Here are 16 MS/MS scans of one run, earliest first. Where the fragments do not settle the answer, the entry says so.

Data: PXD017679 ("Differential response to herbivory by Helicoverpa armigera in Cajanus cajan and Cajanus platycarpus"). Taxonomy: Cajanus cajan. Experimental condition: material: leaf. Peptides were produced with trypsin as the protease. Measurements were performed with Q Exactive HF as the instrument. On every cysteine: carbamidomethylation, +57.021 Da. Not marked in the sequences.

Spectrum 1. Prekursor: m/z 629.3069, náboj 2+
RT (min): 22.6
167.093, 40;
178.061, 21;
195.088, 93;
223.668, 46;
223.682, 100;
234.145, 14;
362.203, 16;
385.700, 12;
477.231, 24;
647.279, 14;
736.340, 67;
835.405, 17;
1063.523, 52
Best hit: GHGSETIVDQSK
Match confidence: 0.90
From protein: Ubiquitin carboxyl-terminal hydrolase (KK1_044075, A0A151QXE0)
Order taken from the database: G1-H2, G3-V8, S11-K12
Fragment matches:
167.093, 40 <a2>;
178.061, 21 <?>;
195.088, 93 <b2>;
223.668, 46 <?>;
223.682, 100 <?>;
234.145, 14 <y2>;
362.203, 16 <y3>;
385.700, 12 <?>;
477.231, 24 <y4>;
647.279, 14 <?>;
736.340, 67 <?>;
835.405, 17 <?>;
1063.523, 52 <y10>

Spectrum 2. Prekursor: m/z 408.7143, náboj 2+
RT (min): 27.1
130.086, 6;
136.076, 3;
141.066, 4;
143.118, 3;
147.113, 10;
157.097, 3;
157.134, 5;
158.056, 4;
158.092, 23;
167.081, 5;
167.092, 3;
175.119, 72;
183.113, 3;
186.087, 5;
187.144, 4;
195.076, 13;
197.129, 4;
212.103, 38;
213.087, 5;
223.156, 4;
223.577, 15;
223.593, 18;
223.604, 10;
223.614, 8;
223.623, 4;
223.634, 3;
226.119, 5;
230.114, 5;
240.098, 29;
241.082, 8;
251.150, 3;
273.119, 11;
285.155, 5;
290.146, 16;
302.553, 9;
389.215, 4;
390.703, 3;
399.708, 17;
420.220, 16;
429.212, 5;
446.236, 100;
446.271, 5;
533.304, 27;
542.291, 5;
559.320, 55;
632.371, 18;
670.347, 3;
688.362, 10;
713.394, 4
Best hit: QEIGVDR
Match confidence: 0.99
From protein: Tripeptidyl-peptidase 2 (KK1_016535, A0A151T4Q0)
Order taken from the database: none
Fragment matches:
130.086, 6 <?>;
136.076, 3 <?>;
141.066, 4 <?>;
143.118, 3 <?>;
147.113, 10 <?>;
157.097, 3 <GV internal>;
157.134, 5 <?>;
158.056, 4 <?>;
158.092, 23 <y1-NH3>;
167.081, 5 <?>;
167.092, 3 <?>;
175.119, 72 <y1>;
183.113, 3 <?>;
186.087, 5 <?>;
187.144, 4 <?>;
195.076, 13 <?>;
197.129, 4 <?>;
212.103, 38 <?>;
213.087, 5 <?>;
223.156, 4 <?>;
223.577, 15 <?>;
223.593, 18 <?>;
223.604, 10 <?>;
223.614, 8 <?>;
223.623, 4 <y4++>;
223.634, 3 <?>;
226.119, 5 <?>;
230.114, 5 <a2>;
240.098, 29 <b2-H2O>;
241.082, 8 <b2-NH3>;
251.150, 3 <?>;
273.119, 11 <y2-NH3>;
285.155, 5 <?>;
290.146, 16 <y2>;
302.553, 9 <?>;
389.215, 4 <y3>;
390.703, 3 <?>;
399.708, 17 <p-H2O++>;
420.220, 16 <?>;
429.212, 5 <y4-NH3>;
446.236, 100 <y4>;
446.271, 5 <?>;
533.304, 27 <?>;
542.291, 5 <y5-NH3>;
559.320, 55 <y5>;
632.371, 18 <?>;
670.347, 3 <y6-H2O>;
688.362, 10 <y6>;
713.394, 4 <?>

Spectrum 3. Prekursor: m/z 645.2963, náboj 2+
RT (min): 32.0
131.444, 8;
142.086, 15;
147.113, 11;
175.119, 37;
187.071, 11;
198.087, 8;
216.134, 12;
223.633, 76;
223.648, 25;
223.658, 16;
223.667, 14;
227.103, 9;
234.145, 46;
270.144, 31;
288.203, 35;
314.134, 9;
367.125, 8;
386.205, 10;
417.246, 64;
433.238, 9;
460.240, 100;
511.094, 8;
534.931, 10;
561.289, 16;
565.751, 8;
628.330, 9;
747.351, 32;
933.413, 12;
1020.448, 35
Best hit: not identified

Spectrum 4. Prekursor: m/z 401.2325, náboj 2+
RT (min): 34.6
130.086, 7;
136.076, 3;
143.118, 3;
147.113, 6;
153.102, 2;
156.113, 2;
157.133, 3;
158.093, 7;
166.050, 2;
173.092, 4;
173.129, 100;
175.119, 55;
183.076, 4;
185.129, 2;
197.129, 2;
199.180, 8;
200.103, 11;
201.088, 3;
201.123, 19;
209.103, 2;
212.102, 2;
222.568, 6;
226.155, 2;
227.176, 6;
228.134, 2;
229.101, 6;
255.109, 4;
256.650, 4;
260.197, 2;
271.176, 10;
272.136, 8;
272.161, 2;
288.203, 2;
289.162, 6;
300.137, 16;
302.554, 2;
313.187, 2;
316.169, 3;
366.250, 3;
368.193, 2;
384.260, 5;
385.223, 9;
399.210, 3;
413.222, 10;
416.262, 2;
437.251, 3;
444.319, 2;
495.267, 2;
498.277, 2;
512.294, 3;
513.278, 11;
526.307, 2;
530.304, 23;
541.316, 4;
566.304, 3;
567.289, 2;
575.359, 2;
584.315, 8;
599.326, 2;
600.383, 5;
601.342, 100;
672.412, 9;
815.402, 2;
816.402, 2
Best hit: SLAQINR
Match confidence: 0.25
Fragment matches:
130.086, 7 <?>;
136.076, 3 <?>;
143.118, 3 <?>;
147.113, 6 <?>;
153.102, 2 <?>;
156.113, 2 <?>;
157.133, 3 <LA-CO internal>;
158.093, 7 <y1-NH3>;
166.050, 2 <?>;
173.092, 4 <?>;
173.129, 100 <a2>;
175.119, 55 <y1>;
183.076, 4 <?>;
185.129, 2 <LA internal>;
197.129, 2 <?>;
199.180, 8 <?>;
200.103, 11 <AQ internal>;
201.088, 3 <?>;
201.123, 19 <b2>;
209.103, 2 <?>;
212.102, 2 <?>;
222.568, 6 <?>;
226.155, 2 <?>;
227.176, 6 <?>;
228.134, 2 <IN internal>;
229.101, 6 <?>;
255.109, 4 <?>;
256.650, 4 <?>;
260.197, 2 <?>;
271.176, 10 <?>;
272.136, 8 <y2-NH3>;
272.161, 2 <b3>;
288.203, 2 <?>;
289.162, 6 <y2>;
300.137, 16 <?>;
302.554, 2 <?>;
313.187, 2 <LAQ internal>;
316.169, 3 <?>;
366.250, 3 <?>;
368.193, 2 <?>;
384.260, 5 <?>;
385.223, 9 <y3-NH3>;
399.210, 3 <?>;
413.222, 10 <?>;
416.262, 2 <?>;
437.251, 3 <?>;
444.319, 2 <?>;
495.267, 2 <?>;
498.277, 2 <?>;
512.294, 3 <y4-H2O>;
513.278, 11 <y4-NH3>;
526.307, 2 <?>;
530.304, 23 <y4>;
541.316, 4 <?>;
566.304, 3 <?>;
567.289, 2 <?>;
575.359, 2 <?>;
584.315, 8 <y5-NH3>;
599.326, 2 <?>;
600.383, 5 <?>;
601.342, 100 <y5>;
672.412, 9 <?>;
815.402, 2 <?>;
816.402, 2 <?>
Another precursor seems to contribute: VDGIDTTVSHR (3+), giving y3 399.210, y4 498.277, y5 599.326, y7 815.402

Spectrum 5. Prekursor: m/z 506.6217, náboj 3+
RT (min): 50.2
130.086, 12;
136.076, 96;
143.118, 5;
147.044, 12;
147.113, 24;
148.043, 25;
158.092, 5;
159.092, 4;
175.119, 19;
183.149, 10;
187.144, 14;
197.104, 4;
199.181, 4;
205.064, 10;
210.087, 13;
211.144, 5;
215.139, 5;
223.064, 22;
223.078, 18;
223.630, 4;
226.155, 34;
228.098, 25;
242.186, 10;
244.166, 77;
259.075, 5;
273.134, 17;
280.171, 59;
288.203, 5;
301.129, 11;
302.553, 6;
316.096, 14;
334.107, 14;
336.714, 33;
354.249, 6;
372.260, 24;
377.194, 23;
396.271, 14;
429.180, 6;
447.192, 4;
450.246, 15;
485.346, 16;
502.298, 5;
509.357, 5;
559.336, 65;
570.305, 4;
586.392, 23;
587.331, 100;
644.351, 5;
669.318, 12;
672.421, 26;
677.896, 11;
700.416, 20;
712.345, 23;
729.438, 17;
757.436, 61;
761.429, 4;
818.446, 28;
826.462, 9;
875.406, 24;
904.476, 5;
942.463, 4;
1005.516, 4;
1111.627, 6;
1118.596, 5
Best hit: not identified

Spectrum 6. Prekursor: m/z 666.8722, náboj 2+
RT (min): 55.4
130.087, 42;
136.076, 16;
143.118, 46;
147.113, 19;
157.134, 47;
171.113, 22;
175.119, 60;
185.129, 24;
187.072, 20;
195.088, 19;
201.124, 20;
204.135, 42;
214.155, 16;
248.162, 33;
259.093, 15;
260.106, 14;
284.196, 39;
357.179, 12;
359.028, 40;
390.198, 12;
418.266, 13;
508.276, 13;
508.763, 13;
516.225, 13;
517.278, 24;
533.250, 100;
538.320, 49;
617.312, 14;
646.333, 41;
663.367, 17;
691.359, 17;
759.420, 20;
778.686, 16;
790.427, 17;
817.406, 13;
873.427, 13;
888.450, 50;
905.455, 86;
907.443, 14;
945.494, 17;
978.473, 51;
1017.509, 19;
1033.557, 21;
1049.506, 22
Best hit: ISVKDVSENLTK
Match confidence: 0.95
From protein: acylaminoacyl-peptidase (KK1_040596, A0A151R6E1)
Order taken from the database: I1-S2, S7-L10
Fragment matches:
130.087, 42 <y1-NH3>;
136.076, 16 <?>;
143.118, 46 <?>;
147.113, 19 <y1>;
157.134, 47 <?>;
171.113, 22 <?>;
175.119, 60 <?>;
185.129, 24 <?>;
187.072, 20 <?>;
195.088, 19 <?>;
201.124, 20 <b2>;
204.135, 42 <?>;
214.155, 16 <?>;
248.162, 33 <y2>;
259.093, 15 <?>;
260.106, 14 <?>;
284.196, 39 <?>;
357.179, 12 <ENL internal>;
359.028, 40 <?>;
390.198, 12 <?>;
418.266, 13 <?>;
508.276, 13 <y9-H2O++>;
508.763, 13 <y9-NH3++>;
516.225, 13 <?>;
517.278, 24 <y9++>;
533.250, 100 <?>;
538.320, 49 <?>;
617.312, 14 <?>;
646.333, 41 <?>;
663.367, 17 <?>;
691.359, 17 <y6>;
759.420, 20 <?>;
778.686, 16 <?>;
790.427, 17 <y7>;
817.406, 13 <?>;
873.427, 13 <?>;
888.450, 50 <?>;
905.455, 86 <y8>;
907.443, 14 <?>;
945.494, 17 <?>;
978.473, 51 <?>;
1017.509, 19 <?>;
1033.557, 21 <y9>;
1049.506, 22 <?>

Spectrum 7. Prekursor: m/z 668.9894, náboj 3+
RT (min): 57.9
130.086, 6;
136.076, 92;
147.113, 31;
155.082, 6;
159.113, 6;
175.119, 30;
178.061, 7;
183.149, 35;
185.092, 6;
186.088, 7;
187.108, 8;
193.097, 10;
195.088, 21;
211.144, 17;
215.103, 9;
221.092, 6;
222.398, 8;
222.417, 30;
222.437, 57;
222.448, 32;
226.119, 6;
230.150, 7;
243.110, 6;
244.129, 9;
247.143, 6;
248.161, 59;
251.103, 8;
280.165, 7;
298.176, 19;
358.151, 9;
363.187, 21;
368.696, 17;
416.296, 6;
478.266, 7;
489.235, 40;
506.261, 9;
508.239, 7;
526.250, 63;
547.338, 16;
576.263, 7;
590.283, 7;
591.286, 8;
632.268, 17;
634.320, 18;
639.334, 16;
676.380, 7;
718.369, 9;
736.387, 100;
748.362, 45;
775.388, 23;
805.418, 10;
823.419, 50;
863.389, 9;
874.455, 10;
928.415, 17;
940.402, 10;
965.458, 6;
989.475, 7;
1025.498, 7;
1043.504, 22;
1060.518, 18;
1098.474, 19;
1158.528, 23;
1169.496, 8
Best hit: no reliable match

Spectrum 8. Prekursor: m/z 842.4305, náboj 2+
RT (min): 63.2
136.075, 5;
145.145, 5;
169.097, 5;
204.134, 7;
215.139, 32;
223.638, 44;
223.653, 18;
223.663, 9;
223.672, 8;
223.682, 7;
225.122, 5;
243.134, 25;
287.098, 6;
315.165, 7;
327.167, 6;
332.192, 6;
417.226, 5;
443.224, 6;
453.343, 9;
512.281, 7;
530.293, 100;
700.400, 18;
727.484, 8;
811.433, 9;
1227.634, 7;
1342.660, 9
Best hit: no peptide assigned

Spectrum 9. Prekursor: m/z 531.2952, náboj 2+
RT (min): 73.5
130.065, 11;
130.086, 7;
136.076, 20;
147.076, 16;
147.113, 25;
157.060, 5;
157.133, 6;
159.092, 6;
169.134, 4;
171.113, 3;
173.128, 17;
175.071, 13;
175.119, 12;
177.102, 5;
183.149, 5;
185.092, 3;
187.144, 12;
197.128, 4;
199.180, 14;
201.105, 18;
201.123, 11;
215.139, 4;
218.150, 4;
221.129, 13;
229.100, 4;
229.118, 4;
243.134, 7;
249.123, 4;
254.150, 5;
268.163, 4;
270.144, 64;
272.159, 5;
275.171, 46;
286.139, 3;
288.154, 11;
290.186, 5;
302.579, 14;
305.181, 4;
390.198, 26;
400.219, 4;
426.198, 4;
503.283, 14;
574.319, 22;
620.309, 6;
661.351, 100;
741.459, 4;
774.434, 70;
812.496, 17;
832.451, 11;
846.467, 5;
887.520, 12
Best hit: unassigned

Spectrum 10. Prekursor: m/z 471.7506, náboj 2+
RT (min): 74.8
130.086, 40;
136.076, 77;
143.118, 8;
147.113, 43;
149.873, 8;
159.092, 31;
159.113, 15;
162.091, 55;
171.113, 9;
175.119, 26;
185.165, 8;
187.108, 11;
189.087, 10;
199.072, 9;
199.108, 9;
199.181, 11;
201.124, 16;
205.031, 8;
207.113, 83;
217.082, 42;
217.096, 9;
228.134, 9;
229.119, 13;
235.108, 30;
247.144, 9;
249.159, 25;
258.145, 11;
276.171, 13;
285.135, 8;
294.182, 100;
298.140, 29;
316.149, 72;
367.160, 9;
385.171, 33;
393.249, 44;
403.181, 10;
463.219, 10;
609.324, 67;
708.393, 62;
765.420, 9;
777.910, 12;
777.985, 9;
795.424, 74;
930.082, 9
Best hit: SEVFSVFK
Match confidence: 0.80
Alternative assignments: GIYSEVFK 0.10
Another sequence also explains some of the peaks.
Fragment matches, taking the likeliest candidate:
130.086, 40 <y1-NH3>;
136.076, 77 <?>;
143.118, 8 <?>;
147.113, 43 <y1>;
149.873, 8 <?>;
159.092, 31 <?>;
159.113, 15 <?>;
162.091, 55 <?>;
171.113, 9 <?>;
175.119, 26 <?>;
185.165, 8 <?>;
187.108, 11 <?>;
189.087, 10 <a2>;
199.072, 9 <b2-H2O>;
199.108, 9 <?>;
199.181, 11 <?>;
201.124, 16 <?>;
205.031, 8 <?>;
207.113, 83 <?>;
217.082, 42 <b2>;
217.096, 9 <?>;
228.134, 9 <?>;
229.119, 13 <?>;
235.108, 30 <?>;
247.144, 9 <?>;
249.159, 25 <?>;
258.145, 11 <?>;
276.171, 13 <y2-H2O>;
285.135, 8 <?>;
294.182, 100 <y2>;
298.140, 29 <b3-H2O>;
316.149, 72 <b3>;
367.160, 9 <?>;
385.171, 33 <?>;
393.249, 44 <y3>;
403.181, 10 <?>;
463.219, 10 <b4>;
609.324, 67 <?>;
708.393, 62 <?>;
765.420, 9 <?>;
777.910, 12 <?>;
777.985, 9 <?>;
795.424, 74 <?>;
930.082, 9 <?>

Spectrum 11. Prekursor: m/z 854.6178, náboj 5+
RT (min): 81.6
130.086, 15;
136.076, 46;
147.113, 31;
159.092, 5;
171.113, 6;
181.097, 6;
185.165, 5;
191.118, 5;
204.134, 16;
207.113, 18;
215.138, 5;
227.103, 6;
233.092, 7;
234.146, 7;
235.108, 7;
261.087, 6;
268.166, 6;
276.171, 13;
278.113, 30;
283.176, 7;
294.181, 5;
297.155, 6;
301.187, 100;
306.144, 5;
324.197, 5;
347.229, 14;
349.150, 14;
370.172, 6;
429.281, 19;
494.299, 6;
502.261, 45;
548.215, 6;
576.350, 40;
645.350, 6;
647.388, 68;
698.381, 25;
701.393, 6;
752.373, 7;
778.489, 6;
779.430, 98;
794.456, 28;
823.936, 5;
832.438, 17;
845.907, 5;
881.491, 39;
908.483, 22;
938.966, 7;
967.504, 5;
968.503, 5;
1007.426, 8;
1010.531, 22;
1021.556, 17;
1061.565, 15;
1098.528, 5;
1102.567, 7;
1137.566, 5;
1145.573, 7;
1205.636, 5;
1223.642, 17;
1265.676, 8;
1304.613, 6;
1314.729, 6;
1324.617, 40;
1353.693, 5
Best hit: unknown

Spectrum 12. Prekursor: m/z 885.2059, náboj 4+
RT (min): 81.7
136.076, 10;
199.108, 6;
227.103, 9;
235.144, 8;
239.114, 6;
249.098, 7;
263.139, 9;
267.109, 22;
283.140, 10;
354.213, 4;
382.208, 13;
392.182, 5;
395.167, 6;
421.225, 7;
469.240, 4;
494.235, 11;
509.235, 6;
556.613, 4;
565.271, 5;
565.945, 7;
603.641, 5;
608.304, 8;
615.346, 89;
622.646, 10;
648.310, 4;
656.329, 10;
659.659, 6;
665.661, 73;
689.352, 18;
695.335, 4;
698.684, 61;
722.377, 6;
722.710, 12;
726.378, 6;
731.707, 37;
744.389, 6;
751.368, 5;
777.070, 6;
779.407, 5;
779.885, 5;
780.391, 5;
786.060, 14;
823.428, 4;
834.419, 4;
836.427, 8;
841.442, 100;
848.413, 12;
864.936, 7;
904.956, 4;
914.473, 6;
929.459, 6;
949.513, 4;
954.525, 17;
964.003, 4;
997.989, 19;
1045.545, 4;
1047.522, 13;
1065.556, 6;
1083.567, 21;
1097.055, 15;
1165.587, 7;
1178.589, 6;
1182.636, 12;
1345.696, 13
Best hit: unidentified

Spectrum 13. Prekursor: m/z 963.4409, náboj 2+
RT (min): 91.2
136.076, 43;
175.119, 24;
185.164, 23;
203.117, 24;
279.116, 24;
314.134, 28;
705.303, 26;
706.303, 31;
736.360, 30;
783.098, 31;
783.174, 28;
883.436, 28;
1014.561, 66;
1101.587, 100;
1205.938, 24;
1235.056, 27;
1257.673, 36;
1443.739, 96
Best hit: FMVSSYGAEAFPFTESR
Match confidence: 0.90
From protein: RING-type E3 ubiquitin transferase (KK1_041552, A0A151R411)
Order taken from the database: F1-M2, V3-A10, P12-S16
Fragment matches:
136.076, 43 <imm(Y)>;
175.119, 24 <y1>;
185.164, 23 <?>;
203.117, 24 <?>;
279.116, 24 <b2>;
314.134, 28 <?>;
705.303, 26 <?>;
706.303, 31 <?>;
736.360, 30 <y6>;
783.098, 31 <?>;
783.174, 28 <?>;
883.436, 28 <y7>;
1014.561, 66 <?>;
1101.587, 100 <?>;
1205.938, 24 <?>;
1235.056, 27 <?>;
1257.673, 36 <?>;
1443.739, 96 <?>
Another precursor seems to contribute: VLVGIGEGVSPSAATDLIAR (2+), giving y10 1014.561, y11 1101.587, y13 1257.673, y15 1443.739

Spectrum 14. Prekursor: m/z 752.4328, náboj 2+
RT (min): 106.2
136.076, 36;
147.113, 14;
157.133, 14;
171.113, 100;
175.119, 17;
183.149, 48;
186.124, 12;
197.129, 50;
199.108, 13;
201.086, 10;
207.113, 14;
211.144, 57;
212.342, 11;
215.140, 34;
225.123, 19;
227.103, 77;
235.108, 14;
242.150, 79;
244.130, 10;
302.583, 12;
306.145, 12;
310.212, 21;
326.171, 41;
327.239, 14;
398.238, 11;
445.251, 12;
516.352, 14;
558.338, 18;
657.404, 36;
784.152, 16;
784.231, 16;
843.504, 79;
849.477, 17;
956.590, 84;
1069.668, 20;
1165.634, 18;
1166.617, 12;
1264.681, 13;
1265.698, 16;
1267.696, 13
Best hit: YAAEILSVVLAQAR
Match confidence: 0.98
From protein: Translational activator GCN1 (KK1_011125, A0A151TXV6)
Order taken from the database: Y1-A2, S7-V8, A11-A13
Fragment matches:
136.076, 36 <imm(Y)>;
147.113, 14 <?>;
157.133, 14 <?>;
171.113, 100 <?>;
175.119, 17 <y1>;
183.149, 48 <?>;
186.124, 12 <?>;
197.129, 50 <?>;
199.108, 13 <?>;
201.086, 10 <?>;
207.113, 14 <a2>;
211.144, 57 <?>;
212.342, 11 <?>;
215.140, 34 <?>;
225.123, 19 <?>;
227.103, 77 <?>;
235.108, 14 <b2>;
242.150, 79 <?>;
244.130, 10 <?>;
302.583, 12 <?>;
306.145, 12 <b3>;
310.212, 21 <?>;
326.171, 41 <?>;
327.239, 14 <?>;
398.238, 11 <?>;
445.251, 12 <y4>;
516.352, 14 <?>;
558.338, 18 <y5>;
657.404, 36 <y6>;
784.152, 16 <?>;
784.231, 16 <?>;
843.504, 79 <y8>;
849.477, 17 <?>;
956.590, 84 <y9>;
1069.668, 20 <y10>;
1165.634, 18 <?>;
1166.617, 12 <?>;
1264.681, 13 <?>;
1265.698, 16 <?>;
1267.696, 13 <?>

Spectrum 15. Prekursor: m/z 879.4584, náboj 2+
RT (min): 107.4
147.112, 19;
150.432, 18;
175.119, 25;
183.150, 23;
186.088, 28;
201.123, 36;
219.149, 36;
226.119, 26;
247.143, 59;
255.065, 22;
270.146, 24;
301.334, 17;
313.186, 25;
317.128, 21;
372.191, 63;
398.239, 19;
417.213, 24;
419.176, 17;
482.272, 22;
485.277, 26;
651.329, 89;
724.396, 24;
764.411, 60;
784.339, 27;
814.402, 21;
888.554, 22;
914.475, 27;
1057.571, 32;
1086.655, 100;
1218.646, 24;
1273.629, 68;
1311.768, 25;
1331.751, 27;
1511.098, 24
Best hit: [-17.0265]-QFLLSESFVEIHTPK
Match confidence: 0.80
Fragment matches:
147.112, 19 <y1>;
150.432, 18 <?>;
175.119, 25 <?>;
183.150, 23 <?>;
186.088, 28 <?>;
201.123, 36 <?>;
219.149, 36 <?>;
226.119, 26 <?>;
247.143, 59 <?>;
255.065, 22 <?>;
270.146, 24 <?>;
301.334, 17 <?>;
313.186, 25 <?>;
317.128, 21 <?>;
372.191, 63 <b3>;
398.239, 19 <?>;
417.213, 24 <?>;
419.176, 17 <?>;
482.272, 22 <y4>;
485.277, 26 <b4>;
651.329, 89 <?>;
724.396, 24 <y6>;
764.411, 60 <?>;
784.339, 27 <?>;
814.402, 21 <?>;
888.554, 22 <?>;
914.475, 27 <?>;
1057.571, 32 <y9>;
1086.655, 100 <?>;
1218.646, 24 <?>;
1273.629, 68 <y11>;
1311.768, 25 <?>;
1331.751, 27 <?>;
1511.098, 24 <?>

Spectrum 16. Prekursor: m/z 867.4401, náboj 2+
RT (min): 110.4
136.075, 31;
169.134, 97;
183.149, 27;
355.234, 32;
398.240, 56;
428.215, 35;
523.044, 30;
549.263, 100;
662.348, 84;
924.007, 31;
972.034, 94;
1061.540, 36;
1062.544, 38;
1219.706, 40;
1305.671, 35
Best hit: LMPSMLNWVLGGNSSK
Match confidence: 0.90
From protein: Zeaxanthin epoxidase, chloroplastic (KK1_013156, A0A151TIF9)
Order taken from the database: L1-S4, M5-L6, N7-V9, G11-K16
Fragment matches:
136.075, 31 <?>;
169.134, 97 <?>;
183.149, 27 <?>;
355.234, 32 <?>;
398.240, 56 <?>;
428.215, 35 <?>;
523.044, 30 <?>;
549.263, 100 <y6>;
662.348, 84 <y7>;
924.007, 31 <?>;
972.034, 94 <?>;
1061.540, 36 <y10>;
1062.544, 38 <y10 isotope>;
1219.706, 40 <?>;
1305.671, 35 <y12>